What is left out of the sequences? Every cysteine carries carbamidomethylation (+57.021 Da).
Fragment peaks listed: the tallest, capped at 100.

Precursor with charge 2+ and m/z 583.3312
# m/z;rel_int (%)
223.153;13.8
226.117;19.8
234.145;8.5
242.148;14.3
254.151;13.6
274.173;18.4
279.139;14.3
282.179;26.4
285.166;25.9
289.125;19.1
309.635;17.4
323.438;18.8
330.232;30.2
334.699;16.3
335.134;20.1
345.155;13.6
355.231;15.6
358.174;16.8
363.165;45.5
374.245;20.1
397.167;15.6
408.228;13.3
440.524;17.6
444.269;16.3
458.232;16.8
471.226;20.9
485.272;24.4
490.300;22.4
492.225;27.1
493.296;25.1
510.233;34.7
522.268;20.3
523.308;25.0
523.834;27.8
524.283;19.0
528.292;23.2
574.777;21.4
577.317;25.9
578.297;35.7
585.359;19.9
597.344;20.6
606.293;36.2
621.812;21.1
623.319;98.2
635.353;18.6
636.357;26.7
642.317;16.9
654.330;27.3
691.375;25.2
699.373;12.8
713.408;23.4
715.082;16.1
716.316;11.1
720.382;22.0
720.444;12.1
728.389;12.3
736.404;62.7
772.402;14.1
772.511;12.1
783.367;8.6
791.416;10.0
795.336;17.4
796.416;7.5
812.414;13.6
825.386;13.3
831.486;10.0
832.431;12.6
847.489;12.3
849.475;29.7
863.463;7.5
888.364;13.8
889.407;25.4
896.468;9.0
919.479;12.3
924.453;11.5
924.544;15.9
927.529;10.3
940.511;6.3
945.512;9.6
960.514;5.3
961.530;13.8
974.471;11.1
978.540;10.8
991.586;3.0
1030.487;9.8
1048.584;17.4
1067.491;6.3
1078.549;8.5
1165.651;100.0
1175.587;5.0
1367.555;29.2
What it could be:
  TNFFLLLQAV (98%)
Mods: none; Molecular formula: C57H88N12O14; Calculated monoisotopic mass: 1164.6543 Da; Precursor error: -5.5 ppm; Bonds covered: 6 of 9; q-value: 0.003; From protein: Exportin-1 (Xpo1, Q6P5F9); Organism: Mus musculus; Neutral mass: 1164.648 Da; Termini: one end was not made by the enzyme
Interpreted peaks: 623.319 (b_5) | 736.404 (b_6) | 363.165 (b_3) | 606.293 (b_5-NH3) | 510.233 (b_4) | 849.475 (b_7) | 492.225 (b_4-H2O) | 522.268 (int NFFL) | 374.245 (int FLL) | 1048.584 (b_9) | 355.231 (int LLQ) | 345.155 (b_3-H2O) | 408.228 (int FFL) | 831.486 (b_7-H2O) | 960.514 (b_8-NH3)

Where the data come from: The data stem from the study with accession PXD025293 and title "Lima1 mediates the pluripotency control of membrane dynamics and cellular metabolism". The specimen is from Mus musculus. The sample: treatment: proximity-dependent biotinylation of Lima1 interactors; extract: anti-biotin antibody enrichment of biotinylated peptides. Digestion enzyme: trypsin. The data come from timsTOF Pro. Fragment peaks have been charge-reduced to 1+ wherever their charge could be determined.